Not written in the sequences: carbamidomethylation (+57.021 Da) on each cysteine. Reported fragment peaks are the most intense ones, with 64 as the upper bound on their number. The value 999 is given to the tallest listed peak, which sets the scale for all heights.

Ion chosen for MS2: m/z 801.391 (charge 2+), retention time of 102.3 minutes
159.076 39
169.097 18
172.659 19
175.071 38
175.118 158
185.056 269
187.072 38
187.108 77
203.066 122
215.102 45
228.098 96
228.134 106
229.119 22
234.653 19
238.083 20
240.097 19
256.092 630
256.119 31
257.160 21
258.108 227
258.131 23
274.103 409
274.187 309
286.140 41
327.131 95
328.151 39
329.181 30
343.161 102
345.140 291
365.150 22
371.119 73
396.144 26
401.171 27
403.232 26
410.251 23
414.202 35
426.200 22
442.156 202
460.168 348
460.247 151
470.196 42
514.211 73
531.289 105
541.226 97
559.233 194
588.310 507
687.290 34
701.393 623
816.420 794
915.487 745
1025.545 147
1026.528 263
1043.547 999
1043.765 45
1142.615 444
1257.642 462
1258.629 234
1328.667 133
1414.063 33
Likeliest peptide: DSAADVQVDLGAGEVR
Certainty: 0.99
Modifications: none | Elemental formula: C65H108N20O27 | Theoretical neutral mass: 1600.7693 Da | Matched intensity: 91% | Residues whose order the peaks leave open: D1-S2
Peaks accounted for: 1043.547 -> y10 | 816.420 -> y8 | 915.487 -> y9 | 256.092 -> b3-H2O | 701.393 -> y7 | 588.310 -> y6 | 1257.642 -> y12 | 1142.615 -> y11 | 274.103 -> b3 | 460.168 -> b5 | 274.187 -> y2 | 345.140 -> b4 | 185.056 -> b2-H2O | 1026.528 -> y10-NH3 | 258.108 -> internal-AAD | 442.156 -> b5-H2O | 559.233 -> b6 | 175.118 -> y1 | 460.247 -> y4 | 1025.545 -> y10-H2O | 1328.667 -> y13 | 203.066 -> b2 | 228.134 -> internal-VQ | 531.289 -> y5 | 343.161 -> internal-DVQ | 541.226 -> b6-H2O | 327.131 -> b4-H2O | 187.108 -> internal-DV-CO | 215.102 -> internal-DV | 286.140 -> internal-ADV | 159.076 -> internal-SA | 175.071 -> a2 | 187.072 -> internal-AD | 687.290 -> b7 | 403.232 -> y3 | 229.119 -> internal-DL | 257.160 -> y2-NH3

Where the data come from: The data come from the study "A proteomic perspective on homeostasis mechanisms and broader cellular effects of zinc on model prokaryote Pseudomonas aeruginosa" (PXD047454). Sample species: Pseudomonas aeruginosa PAO1. The proteins had been digested by trypsin. Tandem mass spectra were obtained on Q Exactive.